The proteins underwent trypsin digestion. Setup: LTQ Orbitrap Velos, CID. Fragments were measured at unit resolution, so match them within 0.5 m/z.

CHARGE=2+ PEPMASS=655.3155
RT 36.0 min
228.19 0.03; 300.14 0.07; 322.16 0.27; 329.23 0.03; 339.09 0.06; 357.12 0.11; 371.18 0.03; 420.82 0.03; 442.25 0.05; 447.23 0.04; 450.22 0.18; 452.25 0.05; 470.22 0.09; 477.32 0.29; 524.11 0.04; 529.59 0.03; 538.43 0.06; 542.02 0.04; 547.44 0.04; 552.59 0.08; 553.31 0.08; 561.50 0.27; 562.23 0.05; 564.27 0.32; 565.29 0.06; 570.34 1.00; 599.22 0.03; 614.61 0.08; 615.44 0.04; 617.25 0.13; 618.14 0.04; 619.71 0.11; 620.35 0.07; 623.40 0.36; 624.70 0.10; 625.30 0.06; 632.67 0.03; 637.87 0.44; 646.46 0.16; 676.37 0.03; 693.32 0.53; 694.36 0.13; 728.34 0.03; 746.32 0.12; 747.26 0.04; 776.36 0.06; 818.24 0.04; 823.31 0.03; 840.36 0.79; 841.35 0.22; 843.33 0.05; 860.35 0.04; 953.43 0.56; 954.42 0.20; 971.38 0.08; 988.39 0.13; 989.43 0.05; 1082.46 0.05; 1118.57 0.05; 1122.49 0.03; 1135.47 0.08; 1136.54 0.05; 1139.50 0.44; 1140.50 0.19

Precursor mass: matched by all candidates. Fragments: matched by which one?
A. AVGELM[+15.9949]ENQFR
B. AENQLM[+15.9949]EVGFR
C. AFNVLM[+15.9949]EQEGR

The answer is A.

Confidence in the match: 0.99
Labelled peaks:
y9++	570.34
y6	840.36
y7	953.43
y5	693.32
y9	1139.50
y4	564.27
y7++	477.32
y2	322.16
y6 iso1	841.35
y7 iso1	954.42
y9 iso1	1140.50
y3	450.22
precursor-H2O++	646.46
y5 iso1	694.36
b6	617.25
b9	988.39
b7	746.32
y10++	619.71
b4	357.12
b5	470.22
b9-NH3	971.38
b10	1135.47
b4-H2O	339.09
y4 iso1	565.29
b9 iso1	989.43
b10 iso1	1136.54
b5-H2O	452.25
y8	1082.46
b8-NH3	843.33
a5	442.25
b10-NH3	1118.57
b8	860.35
b7 iso1	747.26
b6 iso1	618.14
a4	329.23
y6-NH3	823.31
b7-H2O	728.34
b3	228.19
b6-H2O	599.22
y6++	420.82
y9-NH3	1122.49
y5-NH3	676.37